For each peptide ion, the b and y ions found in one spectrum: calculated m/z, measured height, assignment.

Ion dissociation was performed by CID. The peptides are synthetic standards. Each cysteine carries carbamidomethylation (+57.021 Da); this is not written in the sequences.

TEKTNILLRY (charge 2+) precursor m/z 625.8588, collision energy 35
182.081[1] y1
231.098[5] b2
338.182[14] y2
339.221[2] y5++
344.187[1] b6++
359.193[6] b3
396.242[1] y6++
446.766[2] y7++
451.266[17] y3
457.271[4] b8++
460.240[16] b4
510.814[100] y8++
535.322[74] b9++
564.350[35] y4
574.283[5] b5
575.335[8] y9++
677.434[15] y5
687.367[9] b6
791.477[38] y6
800.451[6] b7
892.525[66] y7
913.535[7] b8
1020.620[16] y8
1069.636[3] b9
1149.663[1] y9

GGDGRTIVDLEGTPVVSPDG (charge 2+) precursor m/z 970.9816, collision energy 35
287.099[1] b4
288.119[12] y3
375.151[34] y4
443.200[1] b5
474.219[10] y5
492.759[1] b10++
544.247[2] b6
557.280[1] b11++
573.288[1] y6
636.315[2] b13++
657.331[9] b7
670.341[93] y7
684.841[2] b14++
734.376[5] b15++
756.400[29] b8
771.388[10] y8
783.910[8] b16++
827.426[23] b17++
827.936[23] y16++
828.410[25] y9
856.447[9] y17++
871.427[21] b9
875.952[2] b18++
913.960[4] y18++
933.466[15] b19++
942.471[2] y19++
957.452[7] y10
984.511[20] b10
1070.536[11] y11
1113.553[33] b11
1170.575[8] b12
1185.563[12] y12
1271.623[100] b13
1284.632[4] y13
1368.675[1] b14
1397.716[1] y14
1467.744[32] b15
1498.764[1] y15
1566.812[65] b16
1653.844[29] b17
1654.865[30] y16
1711.886[1] y17
1750.897[1] b18

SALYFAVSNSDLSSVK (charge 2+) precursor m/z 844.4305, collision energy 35
246.181[1] y2
272.160[3] b3
333.213[10] y3
420.245[18] y4
425.219[1] y8++
435.224[6] b4
518.269[1] y10++
533.329[6] y5
553.788[1] y11++
582.292[9] b5
627.322[2] y12++
648.356[12] y6
653.329[20] b6
708.854[13] y13++
735.388[20] y7
752.398[42] b7
765.396[6] y14++
800.914[1] y15++
839.430[1] b8
849.431[2] y8
936.463[100] y9
953.473[4] b9
1035.532[39] y10
1040.505[9] b10
1106.569[34] y11
1155.532[5] b11
1253.637[27] y12
1268.616[20] b12
1355.648[14] b13
1416.701[5] y13
1442.680[2] b14
1541.748[6] b15

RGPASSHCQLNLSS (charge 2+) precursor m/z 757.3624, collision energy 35
214.130[1] b2
306.166[1] y3
311.183[1] b3
347.175[1] b7++
382.220[2] b4
420.209[1] y4
427.190[1] b8++
469.252[2] b5
491.220[6] b9++
523.240[1] y9++
533.293[4] y5
547.762[13] b10++
556.284[4] b6
602.275[1] y11++
604.783[77] b11++
650.801[3] y12++
661.325[100] b12++
661.352[100] y6
679.312[2] y13++
693.343[14] b7
704.841[33] b13++
821.382[2] y7
853.373[6] b8
958.441[2] y8
981.432[8] b9
1045.473[1] y9
1094.516[10] b10
1132.505[2] y10
1203.542[1] y11
1208.559[1] b11
1300.595[1] y12
1321.643[1] b12
1357.616[1] y13

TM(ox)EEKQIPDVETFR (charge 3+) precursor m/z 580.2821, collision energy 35
175.119[1] y1
212.121[1] y3++
249.090[2] b2
276.642[1] y4++
318.139[1] b5++
322.187[1] y2
326.177[1] y5++
378.133[1] b3
382.168[3] b6++
383.690[1] y6++
423.235[7] y3
432.217[100] y7++
438.710[26] b7++
487.237[2] b8++
507.176[2] b4
544.750[5] b9++
552.278[11] y4
594.284[3] b10++
616.835[2] y10++
635.271[5] b5
651.346[7] y5
658.806[2] b11++
681.357[3] y11++
745.878[23] y12++
763.329[18] b6
766.373[7] y6
782.864[1] b13++
819.396[1] y13++
863.426[58] y7
876.413[39] b7
976.510[1] y8
1088.493[1] b9
1104.568[1] y9
1187.561[1] b10

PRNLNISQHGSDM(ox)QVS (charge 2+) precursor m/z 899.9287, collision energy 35
254.161[1] b2
333.177[1] y3
368.204[1] b3
438.679[1] y8++
462.257[3] b8++
480.212[4] y4
481.288[4] b4
530.786[1] b9++
546.225[3] y10++
559.297[1] b10++
595.239[8] y5
595.331[8] b5
602.767[2] y11++
602.813[2] b11++
660.326[12] b12++
682.271[2] y6
708.415[21] b6
716.330[1] y13++
733.844[5] b13++
739.293[5] y7
773.352[1] y14++
795.447[13] b7
797.873[48] b14++
847.407[100] b15++
851.402[3] y15++
876.352[17] y8
923.506[23] b8
1004.410[1] y9
1060.565[23] b9
1091.442[14] y10
1117.586[4] b10
1204.526[4] y11
1204.618[4] b11
1318.569[3] y12
1319.645[27] b12
1431.653[1] y13
1466.681[1] b13
1545.696[1] y14

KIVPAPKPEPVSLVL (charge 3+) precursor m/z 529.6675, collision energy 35
171.131[1] b3++
231.170[4] y2
242.186[1] b2
255.176[1] b5++
303.702[1] b6++
341.255[1] b3
344.254[1] y3
367.750[1] b7++
416.276[1] b8++
431.286[1] y4
438.307[1] b4
480.797[1] b9++
491.303[1] y9++
509.345[1] b5
529.324[1] b10++
539.829[1] y10++
575.348[1] y11++
578.858[5] b11++
622.374[8] b12++
627.408[1] y6
673.408[1] y13++
678.916[50] b13++
728.450[100] b14++
734.492[1] b7
756.450[1] y7
831.545[1] b8
853.503[1] y8
960.588[1] b9